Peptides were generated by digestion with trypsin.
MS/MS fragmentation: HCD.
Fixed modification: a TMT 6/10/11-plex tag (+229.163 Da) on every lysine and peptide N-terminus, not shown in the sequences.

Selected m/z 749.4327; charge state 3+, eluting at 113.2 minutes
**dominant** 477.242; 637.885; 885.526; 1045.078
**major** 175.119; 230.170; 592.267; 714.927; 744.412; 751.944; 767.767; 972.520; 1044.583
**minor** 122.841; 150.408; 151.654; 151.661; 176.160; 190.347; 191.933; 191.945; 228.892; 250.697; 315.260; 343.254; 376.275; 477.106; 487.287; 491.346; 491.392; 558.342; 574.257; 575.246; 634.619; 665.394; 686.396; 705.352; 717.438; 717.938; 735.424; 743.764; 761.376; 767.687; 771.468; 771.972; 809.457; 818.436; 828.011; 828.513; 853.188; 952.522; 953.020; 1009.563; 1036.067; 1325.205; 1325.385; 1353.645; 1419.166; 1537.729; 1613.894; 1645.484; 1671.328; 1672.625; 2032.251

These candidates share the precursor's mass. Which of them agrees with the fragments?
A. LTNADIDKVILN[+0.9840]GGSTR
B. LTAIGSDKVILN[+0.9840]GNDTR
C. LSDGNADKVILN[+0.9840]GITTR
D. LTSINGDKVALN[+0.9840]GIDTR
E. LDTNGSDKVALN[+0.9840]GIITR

LTNADIDKVILN[+0.9840]GGSTR, labeled A. Ion types: b and y; matched: 18 for A, 3 for B, 3 for C, 3 for D and 3 for E.

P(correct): 99%
Identified fragments: 175.119 = y1; 230.170 = tag ion; 315.260 = a1; 343.254 = b1; 477.242 = y5; 558.342 = b3; 574.257 = y6-H2O; 575.246 = y6-NH3; 592.267 = y6; 637.885 = y10++; 665.394 = b8++; 686.396 = y11-H2O++; 705.352 = y7; 714.927 = b9++; 744.412 = b5; 751.944 = y12++; 771.468 = b10++; 771.972 = b10++ iso1; 809.457 = y13++; 818.436 = y8; 828.011 = b11++; 828.513 = b11++ iso1; 885.526 = b12++; 952.522 = y16++; 953.020 = y16++ iso1; 972.520 = b7